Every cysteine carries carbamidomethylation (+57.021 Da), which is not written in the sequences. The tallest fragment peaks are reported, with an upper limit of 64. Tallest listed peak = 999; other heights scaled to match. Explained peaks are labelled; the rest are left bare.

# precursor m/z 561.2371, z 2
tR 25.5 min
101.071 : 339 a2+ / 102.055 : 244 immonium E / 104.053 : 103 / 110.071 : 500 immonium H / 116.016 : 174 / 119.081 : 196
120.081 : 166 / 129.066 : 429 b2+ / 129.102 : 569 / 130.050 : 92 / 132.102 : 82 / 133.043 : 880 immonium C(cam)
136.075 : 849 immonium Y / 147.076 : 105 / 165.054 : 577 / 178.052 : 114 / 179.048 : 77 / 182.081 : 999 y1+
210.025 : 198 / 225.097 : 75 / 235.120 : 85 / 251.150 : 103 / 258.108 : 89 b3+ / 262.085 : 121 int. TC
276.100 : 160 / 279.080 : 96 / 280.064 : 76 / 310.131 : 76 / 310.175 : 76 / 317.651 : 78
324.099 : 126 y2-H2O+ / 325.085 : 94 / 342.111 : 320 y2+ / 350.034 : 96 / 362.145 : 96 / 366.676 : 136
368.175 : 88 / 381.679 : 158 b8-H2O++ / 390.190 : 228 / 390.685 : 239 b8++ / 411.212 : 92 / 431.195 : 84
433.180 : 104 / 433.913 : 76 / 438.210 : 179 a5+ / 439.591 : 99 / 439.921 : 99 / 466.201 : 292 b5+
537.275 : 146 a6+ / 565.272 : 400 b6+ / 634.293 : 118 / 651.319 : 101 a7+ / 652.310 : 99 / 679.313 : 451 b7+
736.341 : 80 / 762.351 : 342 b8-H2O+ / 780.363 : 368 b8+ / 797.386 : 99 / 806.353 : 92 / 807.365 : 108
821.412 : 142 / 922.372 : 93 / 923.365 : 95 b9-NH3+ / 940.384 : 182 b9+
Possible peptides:
- GAEAHVNTCY, confident
Mods: only the fixed ones
Chemical formula: C46H68N14O17S
Share of listed intensity explained: 59%
Observed mass: 1120.460 Da
Cleavage: one end was not made by the enzyme
Residues whose order the peaks leave open: G1-A2, A4-H5

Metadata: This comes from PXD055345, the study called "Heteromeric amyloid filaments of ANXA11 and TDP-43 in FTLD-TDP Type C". Species of origin: Homo sapiens. Recorded for this sample: material: prefrontal cortex, sarkosyl-insoluble filament extract; clinical group: FTLD-TDP type C; extract: sarkosyl-insoluble, chymotrypsin digest; fraction: 1. The protease here was chymotrypsin. The instrument was Q Exactive Plus, and the fragmentation method was HCD.